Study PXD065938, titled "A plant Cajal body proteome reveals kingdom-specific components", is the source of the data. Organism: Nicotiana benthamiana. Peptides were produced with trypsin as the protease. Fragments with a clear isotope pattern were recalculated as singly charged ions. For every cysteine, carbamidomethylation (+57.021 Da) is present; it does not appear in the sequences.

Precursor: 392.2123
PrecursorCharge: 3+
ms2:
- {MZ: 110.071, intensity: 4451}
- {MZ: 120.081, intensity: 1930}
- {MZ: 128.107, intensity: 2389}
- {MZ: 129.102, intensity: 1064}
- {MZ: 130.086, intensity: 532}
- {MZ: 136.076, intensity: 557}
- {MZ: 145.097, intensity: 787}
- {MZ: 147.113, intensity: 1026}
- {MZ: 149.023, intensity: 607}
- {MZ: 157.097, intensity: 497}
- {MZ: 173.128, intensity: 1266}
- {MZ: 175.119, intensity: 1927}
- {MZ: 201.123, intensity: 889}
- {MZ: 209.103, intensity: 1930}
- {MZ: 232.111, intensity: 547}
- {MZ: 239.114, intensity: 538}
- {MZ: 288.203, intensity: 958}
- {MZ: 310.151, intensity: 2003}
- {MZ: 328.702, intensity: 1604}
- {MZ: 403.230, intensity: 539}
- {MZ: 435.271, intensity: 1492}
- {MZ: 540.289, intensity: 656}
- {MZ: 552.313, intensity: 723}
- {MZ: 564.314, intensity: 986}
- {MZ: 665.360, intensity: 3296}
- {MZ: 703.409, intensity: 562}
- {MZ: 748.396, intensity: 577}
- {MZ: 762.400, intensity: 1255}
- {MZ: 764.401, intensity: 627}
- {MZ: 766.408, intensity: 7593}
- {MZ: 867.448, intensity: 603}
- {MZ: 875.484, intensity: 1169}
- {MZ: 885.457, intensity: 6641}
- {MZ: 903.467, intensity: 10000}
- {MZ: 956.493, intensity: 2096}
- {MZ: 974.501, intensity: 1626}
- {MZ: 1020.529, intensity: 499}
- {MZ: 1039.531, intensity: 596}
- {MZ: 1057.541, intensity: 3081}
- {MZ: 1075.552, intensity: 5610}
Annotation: 175.119 = y1 +R; 288.203 = y2 +I; 435.271 = y3 +F; 564.314 = y4 +E; 665.360 = y5 +T; 766.408 = y6 +T; 903.467 = y7 +H; 974.501 = y8 +A; 1075.552 = y9 +T; 201.123 = b2 +VT; 748.396 = y6-H2O; 885.457 = y7-H2O; 956.493 = y8-H2O; 1057.541 = y9-H2O; 173.128 = a2; 209.103 = int(AH); 239.114 = int(HT); 310.151 = int(TAH); 110.071 = H immonium; 120.081 = F immonium
Candidates, best first:
1) VTAHTTEFIR [99%]
Modified residues: none | Calculated mass: 1173.6142 Da | Precursor mass error: +0.7 ppm | Cleavages seen: 9 of 9 | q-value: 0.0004 | Neutral mass: 1173.615 Da | Residues whose order the peaks leave open: none